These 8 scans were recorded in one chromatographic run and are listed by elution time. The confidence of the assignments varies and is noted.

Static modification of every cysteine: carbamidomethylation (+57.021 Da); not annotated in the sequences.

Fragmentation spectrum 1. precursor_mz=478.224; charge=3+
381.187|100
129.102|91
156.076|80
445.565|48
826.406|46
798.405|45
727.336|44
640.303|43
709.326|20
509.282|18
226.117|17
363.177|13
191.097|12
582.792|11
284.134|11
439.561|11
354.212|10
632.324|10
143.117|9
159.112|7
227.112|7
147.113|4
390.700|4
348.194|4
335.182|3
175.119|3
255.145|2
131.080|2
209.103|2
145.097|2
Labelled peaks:
143.117: a(2)
156.076: y(1)
191.097: y(4)++
209.103: y(2)-H2O
226.117: int PGA
227.112: y(2)
255.145: y(5)++
284.134: y(3)
348.194: y(7)++
354.212: int KPGA
363.177: y(4)-H2O
381.187: y(4)
445.565: prec-H3PO4+++
509.282: y(5)
582.792: y(11)-H3PO4++
632.324: y(12)-H3PO4++
640.303: b(6)-H3PO4
727.336: b(7)-H3PO4
826.406: b(8)-H3PO4
Best match: AVS(+79.97)REDSVKPGAH
Reliability: 98%
Organism: Homo sapiens

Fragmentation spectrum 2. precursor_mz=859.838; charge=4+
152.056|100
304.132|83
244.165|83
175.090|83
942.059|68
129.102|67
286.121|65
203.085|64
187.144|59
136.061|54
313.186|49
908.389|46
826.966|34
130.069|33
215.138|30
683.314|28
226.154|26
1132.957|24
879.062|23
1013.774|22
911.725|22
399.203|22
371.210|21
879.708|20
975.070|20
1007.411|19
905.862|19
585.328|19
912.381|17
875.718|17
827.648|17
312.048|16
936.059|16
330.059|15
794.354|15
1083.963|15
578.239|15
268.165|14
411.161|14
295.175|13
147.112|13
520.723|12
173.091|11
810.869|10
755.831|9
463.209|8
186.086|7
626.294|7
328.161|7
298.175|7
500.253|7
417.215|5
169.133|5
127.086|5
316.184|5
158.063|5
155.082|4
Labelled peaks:
129.102: y(1)-H2O
147.112: y(1)
155.082: int AT-H2O
173.091: int AT
175.090: a(2)
186.086: int QG
187.144: int TL-CO
203.085: b(2)
215.138: int TL
226.154: y(2)-H2O
244.165: y(2)
286.121: b(3)-H2O
298.175: int TLT-H2O
304.132: b(3)
313.186: y(3)-H3PO4
316.184: int TLT
399.203: b(4)-H2O
411.161: y(3)
417.215: b(4)
463.209: y(8)++
500.253: b(5)-H2O
520.723: y(9)++
578.239: y(10)++
626.294: y(5)
683.314: y(6)
755.831: b(14)++
908.389: y(8)-NH3
Best match: MATLTS(+79.97)GGEKPNKDLES(+79.97)CSDDDNQGSKS(+79.97)PK
Reliability: 30%
Not ruled out: MATLTSGGEKPNKDLES(+79.97)CS(+79.97)DDDNQGSKS(+79.97)PK - 25%; MATLTS(+79.97)GGEKPNKDLESCS(+79.97)DDDNQGSKS(+79.97)PK - 15%; MATLT(+79.97)SGGEKPNKDLES(+79.97)CSDDDNQGSKS(+79.97)PK - 5%
Localization is not certain.

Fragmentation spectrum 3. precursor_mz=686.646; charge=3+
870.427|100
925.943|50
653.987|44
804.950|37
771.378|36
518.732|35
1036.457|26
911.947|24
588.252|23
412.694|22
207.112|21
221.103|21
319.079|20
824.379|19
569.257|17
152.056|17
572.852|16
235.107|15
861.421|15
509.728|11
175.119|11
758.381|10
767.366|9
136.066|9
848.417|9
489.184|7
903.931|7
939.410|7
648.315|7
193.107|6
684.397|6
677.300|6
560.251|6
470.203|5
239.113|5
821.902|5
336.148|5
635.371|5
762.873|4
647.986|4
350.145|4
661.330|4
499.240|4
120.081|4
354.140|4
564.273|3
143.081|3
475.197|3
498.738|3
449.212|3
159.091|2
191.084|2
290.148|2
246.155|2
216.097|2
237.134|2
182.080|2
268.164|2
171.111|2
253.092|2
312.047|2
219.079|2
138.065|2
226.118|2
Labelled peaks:
171.111: int GI
175.119: y(1)
221.103: b(2)-H3PO4
268.164: int PGI
319.079: b(2)
653.987: prec-H3PO4+++
767.366: y(7)
771.378: y(14)++
821.902: y(15)++
861.421: y(16)-H2O++
870.427: y(16)++
911.947: y(17)-H3PO4++
Best match: HT(+79.97)PTPGIYMGRPTYGSSR
Reliability: 90%
Organism: Homo sapiens

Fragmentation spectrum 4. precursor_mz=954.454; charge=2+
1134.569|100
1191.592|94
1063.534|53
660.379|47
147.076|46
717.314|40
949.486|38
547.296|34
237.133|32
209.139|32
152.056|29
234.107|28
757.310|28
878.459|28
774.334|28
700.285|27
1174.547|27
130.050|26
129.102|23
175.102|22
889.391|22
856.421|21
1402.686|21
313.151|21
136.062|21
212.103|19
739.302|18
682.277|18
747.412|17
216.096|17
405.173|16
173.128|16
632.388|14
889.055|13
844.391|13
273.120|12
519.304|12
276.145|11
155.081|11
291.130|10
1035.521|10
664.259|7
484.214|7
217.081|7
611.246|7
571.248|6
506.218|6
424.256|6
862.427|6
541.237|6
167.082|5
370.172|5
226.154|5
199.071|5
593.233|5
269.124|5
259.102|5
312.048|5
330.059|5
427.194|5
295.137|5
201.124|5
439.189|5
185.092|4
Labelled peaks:
130.050: y(1)-NH3
147.076: y(1)
155.081: int GP
173.128: int LS-CO
201.124: int LS
209.139: a(2)
212.103: int PN
216.096: y(2)-H2O
217.081: y(2)-NH3
234.107: y(2)
237.133: b(2)
259.102: int NGS
269.124: int GPN
273.120: y(3)-H2O
276.145: b(3)-H2O
291.130: y(3)
295.137: int PNT-H2O
313.151: int PNT
370.172: int GPNT
405.173: y(4)
427.194: int PNTN
484.214: int PNTNG
506.218: y(5)
519.304: a(6)
547.296: b(6)
571.248: int PNTNGS
632.388: a(7)
660.379: b(7)
700.285: y(7)-NH3
717.314: y(7)
747.412: b(8)
757.310: y(8)-NH3
774.334: y(8)
878.459: b(9)
949.486: b(10)
1063.534: b(11)
1134.569: b(12)
1191.592: b(13)
1402.686: b(15)
Best match: HVGPGVLSMANAGPNTNGSQ
Reliability: 99%
Organism: Homo sapiens

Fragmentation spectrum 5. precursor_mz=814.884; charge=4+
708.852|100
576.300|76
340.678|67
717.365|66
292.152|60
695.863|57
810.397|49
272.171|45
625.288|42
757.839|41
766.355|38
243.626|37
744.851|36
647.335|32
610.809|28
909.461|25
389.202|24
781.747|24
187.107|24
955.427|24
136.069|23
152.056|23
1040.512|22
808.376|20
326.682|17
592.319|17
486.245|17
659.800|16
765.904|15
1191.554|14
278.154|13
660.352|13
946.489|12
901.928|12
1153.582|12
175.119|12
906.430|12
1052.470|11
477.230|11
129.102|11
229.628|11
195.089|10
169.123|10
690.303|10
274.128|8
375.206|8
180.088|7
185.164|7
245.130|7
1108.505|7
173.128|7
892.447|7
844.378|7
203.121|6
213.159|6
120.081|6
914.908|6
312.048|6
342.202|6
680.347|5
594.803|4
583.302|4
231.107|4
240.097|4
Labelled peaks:
129.102: y(1)-H2O
195.089: b(2)
243.626: b(5)++
274.128: b(3)-H2O
292.152: b(6)++
340.678: b(7)++
389.202: b(8)++
477.230: y(4)
486.245: b(5)
583.302: b(6)
647.335: y(6)
680.347: b(7)
810.397: y(7)
892.447: y(8)-NH3
909.461: y(8)
1040.512: y(9)
1052.470: b(20)++
1153.582: y(10)
1191.554: y(22)-H3PO4++
Best match: GHPPPPPPPPEYGPHADS(+79.97)PVLMVYGLDQSK
Reliability: 60%
Not ruled out: GHPPPPPPPPEY(+79.97)GPHADSPVLMVYGLDQSK - 30%
Localization is not certain.
Organism: Homo sapiens

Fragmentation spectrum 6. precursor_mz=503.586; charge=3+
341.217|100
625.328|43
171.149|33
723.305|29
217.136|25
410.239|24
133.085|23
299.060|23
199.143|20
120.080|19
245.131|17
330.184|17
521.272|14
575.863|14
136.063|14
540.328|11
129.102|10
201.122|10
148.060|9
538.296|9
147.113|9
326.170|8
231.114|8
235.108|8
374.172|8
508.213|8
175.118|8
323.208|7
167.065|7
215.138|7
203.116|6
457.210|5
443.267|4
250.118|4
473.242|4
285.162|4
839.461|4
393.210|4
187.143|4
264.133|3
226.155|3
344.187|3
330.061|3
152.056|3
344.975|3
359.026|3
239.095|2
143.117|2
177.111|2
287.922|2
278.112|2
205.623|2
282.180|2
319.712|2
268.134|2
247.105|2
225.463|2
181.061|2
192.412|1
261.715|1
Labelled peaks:
129.102: y(1)-H2O
147.113: y(1)
171.149: a(2)
187.143: int TL-CO
199.143: b(2)
201.122: int LS
205.623: y(4)-H3PO4++
215.138: int TL
217.136: int ML-CO
226.155: y(2)-H2O
231.114: int VM
245.131: int ML
323.208: y(3)-H2O
330.184: b(3)
341.217: y(3)
374.172: int MLE
410.239: y(4)-H3PO4
443.267: b(4)
473.242: int VMLE
508.213: y(4)
538.296: y(5)-H3PO4
625.328: y(6)-H3PO4
723.305: y(6)
839.461: y(8)-H3PO4
Best match: VVMLETLSQS(+79.97)PPK
Reliability: 99%
Organism: Homo sapiens

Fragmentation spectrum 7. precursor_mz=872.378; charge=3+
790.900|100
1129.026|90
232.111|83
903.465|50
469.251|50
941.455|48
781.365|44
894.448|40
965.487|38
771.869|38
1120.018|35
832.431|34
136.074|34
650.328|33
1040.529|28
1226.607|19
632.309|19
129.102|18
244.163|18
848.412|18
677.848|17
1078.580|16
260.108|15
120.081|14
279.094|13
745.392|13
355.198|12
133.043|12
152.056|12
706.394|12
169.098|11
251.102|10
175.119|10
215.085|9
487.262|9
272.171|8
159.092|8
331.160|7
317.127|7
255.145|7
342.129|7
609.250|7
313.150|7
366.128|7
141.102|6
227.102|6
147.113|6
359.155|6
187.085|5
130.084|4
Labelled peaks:
120.081: Imm-F
133.043: a(1)
136.074: Imm-Y
175.119: y(1)
232.111: a(2)
255.145: y(2)-NH3
260.108: b(2)
272.171: y(2)
313.150: int NTP
317.127: b(3)
469.251: y(4)-H2O
487.262: y(4)
632.309: y(5)-H2O
650.328: y(5)
781.365: y(6)
894.448: y(7)
965.487: y(8)
1078.580: y(9)
1129.026: y(20)-H3PO4++
Best match: CVGNYDNRGS(+79.97)FGELALMYNTPR with an M+1 precursor
Reliability: 85%
Organism: Homo sapiens

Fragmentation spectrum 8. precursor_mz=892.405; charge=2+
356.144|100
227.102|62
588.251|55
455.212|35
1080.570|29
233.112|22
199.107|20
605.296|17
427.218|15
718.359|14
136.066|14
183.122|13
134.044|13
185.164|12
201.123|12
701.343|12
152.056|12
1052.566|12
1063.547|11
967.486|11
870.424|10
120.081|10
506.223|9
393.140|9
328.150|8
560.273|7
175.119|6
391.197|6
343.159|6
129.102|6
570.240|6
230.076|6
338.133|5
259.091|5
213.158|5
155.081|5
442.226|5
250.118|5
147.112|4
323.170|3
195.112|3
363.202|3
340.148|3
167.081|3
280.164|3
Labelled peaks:
134.044: y(1)
185.164: a(2)
213.158: b(2)
233.112: y(2)
338.133: int PEE-H2O
343.159: int LDN
356.144: int PEE
391.197: int NYL
393.140: int DNY
442.226: b(4)
455.212: int PEEV
506.223: int LDNY
570.240: y(5)-H2O
588.251: y(5)
605.296: b(5)
701.343: y(6)
Best match: VLDNYLTS(+79.97)PLPEEVD
Reliability: 85%
Not ruled out: VLDNYLT(+79.97)SPLPEEVD - 15%
Localization is not certain.
Organism: Homo sapiens

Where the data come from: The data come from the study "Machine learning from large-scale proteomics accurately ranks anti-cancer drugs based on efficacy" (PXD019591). This sample is of Homo sapiens origin. Experimental condition: material: cancer cell line. Protease for the digest: trypsin. The instrument used was Q Exactive Plus.